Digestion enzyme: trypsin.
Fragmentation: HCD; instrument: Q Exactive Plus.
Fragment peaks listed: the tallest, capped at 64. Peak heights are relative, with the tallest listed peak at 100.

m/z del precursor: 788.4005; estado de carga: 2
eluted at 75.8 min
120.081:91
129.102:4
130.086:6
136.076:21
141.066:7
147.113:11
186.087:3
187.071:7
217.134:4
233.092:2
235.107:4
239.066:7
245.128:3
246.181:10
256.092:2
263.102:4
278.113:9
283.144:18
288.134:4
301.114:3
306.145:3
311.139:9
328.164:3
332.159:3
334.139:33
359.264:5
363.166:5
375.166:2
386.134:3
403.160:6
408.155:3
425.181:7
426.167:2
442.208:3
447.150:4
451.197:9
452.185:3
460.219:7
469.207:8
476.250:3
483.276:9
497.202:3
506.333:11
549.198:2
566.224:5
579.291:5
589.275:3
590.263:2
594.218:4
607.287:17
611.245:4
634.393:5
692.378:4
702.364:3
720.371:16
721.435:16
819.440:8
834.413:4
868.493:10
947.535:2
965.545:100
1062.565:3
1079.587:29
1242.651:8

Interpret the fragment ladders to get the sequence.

The precursor is at m/z 788.4005, its charge is 2+, and its neutral mass is 1574.786 Da.

y ladder (C-terminus first), start = water + proton (19.018):
y1 147.113: +128.095 = K
y2 246.181: +99.068 = V
y3 359.264: +113.083 = L/I
y4 506.333: +147.069 = F
y5 634.393: +128.060 = Q
y7 868.493: +234.100 = a gap (could be A + Y, or F + S, or H + P, in either order)
y8 965.545: +97.052 = P
y9 1079.587: +114.042 = N
y10 1242.651: +163.064 = Y
Final y -> MH+: 333.14 = a gap (could be F + W, in either order)

Starting from a proton (1.007), the b series reads from the N-terminus:
b(n) 187.071: +186.064 = a gap (could be W, or A + D, or E + G, in either order)
b(n) 334.139: +147.068 = F
b(n) 497.202: +163.063 = Y
b(n) 611.245: +114.043 = N

Sequence with mass gaps: <gap 186.064>FYNP<gap 234.100>QFLVK. I and L are not distinguished.

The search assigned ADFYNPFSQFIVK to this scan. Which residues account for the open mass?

186.064 = AD (calculated 186.064)
234.100 = FS (calculated 234.100)
Total: 1574.777 Da calculated, 1574.786 Da from the precursor.

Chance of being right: 99%
Fragment annotation: y8 (965.545); imm. F (120.081); b3 (334.139); y9 (1079.587); imm. Y (136.076); int. FY-CO (283.144); int. PFSQF (607.287); int. PFSQFI (720.371); y1 (147.113); y4 (506.333); y7 (868.493); y2 (246.181); y8 2+ (483.276); int. YN (278.113); int. FY (311.139); y10 (1242.651); a4 (469.207); int. FYN (425.181); b2 (187.071); int. PFSQ (460.219); y1-NH3 (130.086); int. FSQ (363.166); y5 (634.393); y3 (359.264); y1-H2O (129.102); b5 (611.245); int. PF-CO (217.134); b5-NH3 (594.218); int. DF (263.102); int. FS (235.107); int. SQFI (476.250); b4 (497.202); int. PFS (332.159); int. PF (245.128); a3 (306.145); y9-NH3 (1062.565); int. YNP (375.166); int. DFY (426.167); y8-H2O (947.535)